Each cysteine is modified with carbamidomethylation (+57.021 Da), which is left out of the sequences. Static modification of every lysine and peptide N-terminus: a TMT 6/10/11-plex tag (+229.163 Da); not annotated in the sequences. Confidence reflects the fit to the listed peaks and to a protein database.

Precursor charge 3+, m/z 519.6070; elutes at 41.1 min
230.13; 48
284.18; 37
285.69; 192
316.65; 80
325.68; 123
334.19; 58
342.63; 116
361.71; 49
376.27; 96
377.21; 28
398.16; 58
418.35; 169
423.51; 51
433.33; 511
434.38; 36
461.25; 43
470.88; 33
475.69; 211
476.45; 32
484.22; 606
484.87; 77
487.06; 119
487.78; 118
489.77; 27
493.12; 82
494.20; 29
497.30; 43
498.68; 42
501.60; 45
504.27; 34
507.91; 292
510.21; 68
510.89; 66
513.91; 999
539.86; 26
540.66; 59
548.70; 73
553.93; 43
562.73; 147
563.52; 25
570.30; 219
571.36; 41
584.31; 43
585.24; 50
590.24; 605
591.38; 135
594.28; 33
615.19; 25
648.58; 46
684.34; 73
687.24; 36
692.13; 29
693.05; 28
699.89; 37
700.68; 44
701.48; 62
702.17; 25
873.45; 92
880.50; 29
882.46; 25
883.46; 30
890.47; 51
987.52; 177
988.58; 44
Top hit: CAEPWNHGK, probability 0.99
Calculated monoisotopic mass: 1555.7971 Da | Error: +1.3 ppm | Matched intensity: 59% | Backbone bonds with an ion: 8 of 8 | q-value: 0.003 | Protein: Immunoglobulin heavy constant alpha 1 (IGHA1, P01876) | Protein positions: 192-200 | Observed mass: 1555.799 Da | Residues the ladder does not order: none
Marked peaks:
- y3^2, 285.69
- y4^2, 342.63
- y1, 376.27
- y1 iso1, 377.21
- y2, 433.33
- y2 iso1, 434.38
- b2, 461.25
- y6^2, 484.22
- prec-H2O^3, 513.91
- b7^2, 562.73
- y3, 570.30
- y3 iso1, 571.36
- y8^2, 584.31
- b3, 590.24
- y4, 684.34
- b4, 687.24
- b5, 873.45
- b6, 987.52
- b6 iso1, 988.58

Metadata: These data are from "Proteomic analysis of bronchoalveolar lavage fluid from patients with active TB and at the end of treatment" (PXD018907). The sample was sourced from Homo sapiens. Sample conditions: material: bronchoalveolar lavage fluid supernatant; mixed groups: active TB pretreatment and end of treatment in one TMT set; extract: albumin and IgG depleted, C18 StageTip fractionated peptides; fraction: fraction 5. The digestion used trypsin. Instrument and fragmentation method: Orbitrap Fusion Lumos, CID. Fragments were measured at unit resolution, so match them within 0.5 m/z.